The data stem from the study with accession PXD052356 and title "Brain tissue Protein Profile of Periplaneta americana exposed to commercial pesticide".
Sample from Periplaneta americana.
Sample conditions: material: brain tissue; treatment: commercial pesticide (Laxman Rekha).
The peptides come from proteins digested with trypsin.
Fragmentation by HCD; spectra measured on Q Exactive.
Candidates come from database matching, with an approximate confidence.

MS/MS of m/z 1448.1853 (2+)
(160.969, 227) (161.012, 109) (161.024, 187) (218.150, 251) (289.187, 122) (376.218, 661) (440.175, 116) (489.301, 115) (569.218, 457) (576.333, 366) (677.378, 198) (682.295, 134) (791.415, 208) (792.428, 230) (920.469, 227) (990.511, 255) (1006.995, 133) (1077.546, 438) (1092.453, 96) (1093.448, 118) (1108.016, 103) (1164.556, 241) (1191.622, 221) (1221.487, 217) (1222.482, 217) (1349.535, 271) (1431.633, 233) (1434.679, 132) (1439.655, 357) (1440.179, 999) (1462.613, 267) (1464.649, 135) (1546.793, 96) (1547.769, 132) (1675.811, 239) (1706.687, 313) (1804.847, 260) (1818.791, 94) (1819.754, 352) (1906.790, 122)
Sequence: [Gln->pyro-Glu]-QAEQELSDAHEQLNELSAQNTSISAAK
Probability: 0.99
Modifications: cyclisation to pyroglutamate on the N-terminus
Molecular formula: C119H191N35O49
Matched intensity: 52%
Bond coverage: 16 of 26
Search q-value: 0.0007
Species: Periplaneta americana
Order not shown by the fragments: Q1-Q4, S7-H10, N14-L16, A18-Q19, A26-K27
Assignments:
mz,ion
218.150,y2
289.187,y3
376.218,y4
440.175,b4
489.301,y5
569.218,b5
576.333,y6
677.378,y7
682.295,b6
791.415,y8
990.511,y10
1077.546,y11
1092.453,b10
1093.448,b10 iso1
1221.487,b11
1222.482,b11 iso1
1349.535,b12
1439.655,precursor-NH3^2+
1462.613,b13
1546.793,y15
1818.791,b16